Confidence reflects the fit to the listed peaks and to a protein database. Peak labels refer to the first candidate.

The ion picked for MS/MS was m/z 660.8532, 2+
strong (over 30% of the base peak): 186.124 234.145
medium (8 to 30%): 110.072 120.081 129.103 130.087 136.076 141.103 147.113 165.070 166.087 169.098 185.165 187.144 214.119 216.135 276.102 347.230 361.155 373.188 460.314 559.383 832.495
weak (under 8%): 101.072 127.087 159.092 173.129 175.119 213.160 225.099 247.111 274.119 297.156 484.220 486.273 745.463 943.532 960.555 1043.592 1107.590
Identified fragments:
y1 +K	147.11
y2 +S	234.15
y3 +I	347.23
y4 +L	460.31
y5 +V	559.38
y6 +W	745.46
y7 +S	832.50
y8 +Q	960.56
y9 +M[Oxidation]	1107.59
b2 +NV	214.12
b3 +M[Oxidation]	361.16
y1-H2O	129.10
y1-NH3	130.09
y2-H2O	216.14
y8-NH3	943.53
y9-CH4SO	1043.59
b3-CH4SO	297.16
a2	186.12
VL-CO internal	185.17
VL internal	213.16
VM[Oxidation] internal	247.11
SW internal	274.12
M[Oxidation]Q internal	276.10
SWV internal	373.19
SWVL internal	486.27
Q immonium	101.07
W immonium	159.09
Potential peptides: {"NVM[Oxidation]QSWVLISK": "confident"}
Chemical formula: C59H97N15O17S; Monoisotopic mass: 1319.6908 Da; Error: +0.8 ppm; Share of listed intensity explained: 78%; Bonds covered: 9 of 10; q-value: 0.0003; Protein: Sperm-associated antigen 5 (SPAG5, Q96R06); Location: 502-512; Species: Homo sapiens; Residues the ladder does not order: N1-V2

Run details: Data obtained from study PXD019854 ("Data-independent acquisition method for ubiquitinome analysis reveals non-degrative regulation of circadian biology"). The sample was obtained from Homo sapiens. Recorded for this sample: strain: U2OS; material: cells; treatment: MG132 (proteasome inhibitor); dose: 10 µM; time: 4 h; medium: DMEM with 10% fetal bovine serum; extract: diGly (K-ε-GG) antibody enrichment; fraction: pool P2. Protein cleavage by trypsin. The fragmentation method was HCD, and the measurements were made on Q Exactive.